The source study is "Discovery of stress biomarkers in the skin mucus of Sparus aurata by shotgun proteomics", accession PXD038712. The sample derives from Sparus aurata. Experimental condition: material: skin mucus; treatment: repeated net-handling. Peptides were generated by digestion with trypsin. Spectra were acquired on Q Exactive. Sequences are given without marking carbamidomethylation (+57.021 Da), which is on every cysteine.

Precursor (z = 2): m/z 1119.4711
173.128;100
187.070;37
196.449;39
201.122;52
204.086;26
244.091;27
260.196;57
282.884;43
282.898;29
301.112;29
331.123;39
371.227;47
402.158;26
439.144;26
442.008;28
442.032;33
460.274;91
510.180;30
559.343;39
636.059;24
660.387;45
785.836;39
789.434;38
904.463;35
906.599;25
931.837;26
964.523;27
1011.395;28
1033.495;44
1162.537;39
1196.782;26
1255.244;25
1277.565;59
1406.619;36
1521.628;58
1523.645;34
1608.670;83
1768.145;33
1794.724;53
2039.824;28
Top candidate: SIGGEGESDEDEEDETVAELK (0.99)
PTMs: none
Molecular formula: C89H140N22O45
Calculated monoisotopic mass: 2236.9343 Da
Intensity explained: 60%
Backbone bonds with an ion: 14 of 20
Protein match: 1-phosphatidylinositol 4,5-bisphosphate phosphodiesterase (PLCB3, A0A671Z1H4)
Taxon: Sparus aurata
Observed mass: 2236.928 Da
Stretches of unproven order: S1-I2, G3-E5, G6-E7, A18-E19, L20-K21
Peak labels: a2 at 173.128 | GE internal at 187.070 | b2 at 201.122 | GGE internal at 244.091 | y2 at 260.196 | GGEG internal at 301.112 | y3-H2O at 371.227 | y4 at 460.274 | y5 at 559.343 | y6 at 660.387 | y7 at 789.434 | y8 at 904.463 | y9 at 1033.495 | y10 at 1162.537 | y11 at 1277.565 | y12 at 1406.619 | y13 at 1521.628 | y14 at 1608.670 | y16 at 1794.724